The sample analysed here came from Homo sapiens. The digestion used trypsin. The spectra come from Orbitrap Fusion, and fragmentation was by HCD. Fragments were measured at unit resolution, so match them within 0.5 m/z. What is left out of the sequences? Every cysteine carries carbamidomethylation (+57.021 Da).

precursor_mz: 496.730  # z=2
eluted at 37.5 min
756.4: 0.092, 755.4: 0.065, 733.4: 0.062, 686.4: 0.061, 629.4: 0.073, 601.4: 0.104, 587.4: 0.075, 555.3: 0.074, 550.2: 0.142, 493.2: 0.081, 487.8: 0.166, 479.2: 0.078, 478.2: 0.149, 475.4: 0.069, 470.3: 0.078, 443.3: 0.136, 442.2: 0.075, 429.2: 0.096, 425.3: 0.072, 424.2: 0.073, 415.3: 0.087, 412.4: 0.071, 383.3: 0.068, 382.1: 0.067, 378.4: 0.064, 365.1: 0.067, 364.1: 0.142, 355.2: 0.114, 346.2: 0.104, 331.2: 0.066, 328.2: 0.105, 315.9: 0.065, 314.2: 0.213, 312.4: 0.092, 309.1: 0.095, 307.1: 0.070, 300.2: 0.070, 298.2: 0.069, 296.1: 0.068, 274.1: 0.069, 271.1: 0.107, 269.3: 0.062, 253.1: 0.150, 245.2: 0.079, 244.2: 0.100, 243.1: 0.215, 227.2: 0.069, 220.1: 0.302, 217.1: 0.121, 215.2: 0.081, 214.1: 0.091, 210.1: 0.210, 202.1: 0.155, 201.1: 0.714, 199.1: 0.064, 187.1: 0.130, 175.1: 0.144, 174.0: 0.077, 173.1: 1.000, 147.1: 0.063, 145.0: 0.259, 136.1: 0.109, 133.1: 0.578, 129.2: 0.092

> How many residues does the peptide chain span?
It contains 11 residues.

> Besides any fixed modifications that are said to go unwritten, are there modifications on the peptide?
No, nothing to report.

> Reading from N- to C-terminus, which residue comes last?
Glycine, symbol G.

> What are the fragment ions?
133.1 (y2), 220.1 (y3), 307.1 (y4), 364.1 (y5), 493.2 (y6), 550.2 (y7), 201.1 (b2), 314.2 (b3), 443.3 (b4), 629.4 (b6), 686.4 (b7), 346.2 (y5-H2O), 296.1 (b3-H2O), 755.4 (b8-H2O), 173.1 (a2), 415.3 (a4), 487.8 (precursor-H2O++)

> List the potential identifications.
- SLLEGEGSSGG, confident

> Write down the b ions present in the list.
b2, b3, b4, b6 and b7.